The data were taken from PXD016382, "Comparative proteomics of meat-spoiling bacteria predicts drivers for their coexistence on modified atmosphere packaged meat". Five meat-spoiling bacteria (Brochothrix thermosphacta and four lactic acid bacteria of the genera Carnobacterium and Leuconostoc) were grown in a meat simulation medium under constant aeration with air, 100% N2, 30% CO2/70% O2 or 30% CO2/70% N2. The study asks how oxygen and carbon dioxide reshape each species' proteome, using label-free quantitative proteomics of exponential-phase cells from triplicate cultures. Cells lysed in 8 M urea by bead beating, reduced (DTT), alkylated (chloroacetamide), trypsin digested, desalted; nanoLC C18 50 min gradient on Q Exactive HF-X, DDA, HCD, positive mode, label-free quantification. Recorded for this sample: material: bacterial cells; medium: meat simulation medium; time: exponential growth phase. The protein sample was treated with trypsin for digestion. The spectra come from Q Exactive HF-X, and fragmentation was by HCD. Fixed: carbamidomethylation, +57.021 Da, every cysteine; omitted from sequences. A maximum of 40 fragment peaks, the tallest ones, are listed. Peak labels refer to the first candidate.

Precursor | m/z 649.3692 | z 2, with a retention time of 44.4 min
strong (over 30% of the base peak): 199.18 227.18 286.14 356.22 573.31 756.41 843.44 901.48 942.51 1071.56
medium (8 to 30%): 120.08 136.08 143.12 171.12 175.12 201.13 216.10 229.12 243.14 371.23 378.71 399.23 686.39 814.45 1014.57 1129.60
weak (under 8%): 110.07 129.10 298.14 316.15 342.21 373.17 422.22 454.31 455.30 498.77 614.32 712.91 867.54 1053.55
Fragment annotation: 175.12 -> y1 +R; 756.41 -> y7; 378.71 -> y7^2; 843.44 -> y8 +S; 422.22 -> y8^2; 942.51 -> y9 +V; 1071.56 -> y10 +E; 227.18 -> b2 +II; 356.22 -> b3 +E; 455.30 -> b4 +V; 1053.55 -> y10-H2O; 199.18 -> a2; 201.13 -> internal EV-CO; 229.12 -> internal EV; 243.14 -> internal IE; 298.14 -> internal EVS-H2O; 316.15 -> internal EVS; 342.21 -> internal IEV
Shortlist:
* IIEVSPNGVVDR (90%)
PTMs: none
Theoretical neutral mass: 1296.7038 Da
Explained intensity: 50%
Bonds covered: 5 of 11
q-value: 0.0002
Source protein: ATP-binding cassette domain-containing protein (RAK27_02555, A0AAW9JV58)
Taxon: Carnobacterium maltaromaticum
Precursor neutral mass: 1296.724 Da
Stretches of unproven order: P6-D11
Probable co-eluting peptide: GIDISQIPATER/2 at m/z 650.36, with 171.12 -> b2; 286.14 -> b3; 399.23 -> b4; 573.31 -> y5; 614.32 -> b6; 686.39 -> y6; 814.45 -> y7; 901.48 -> y8; 1014.57 -> y9; 1129.60 -> y10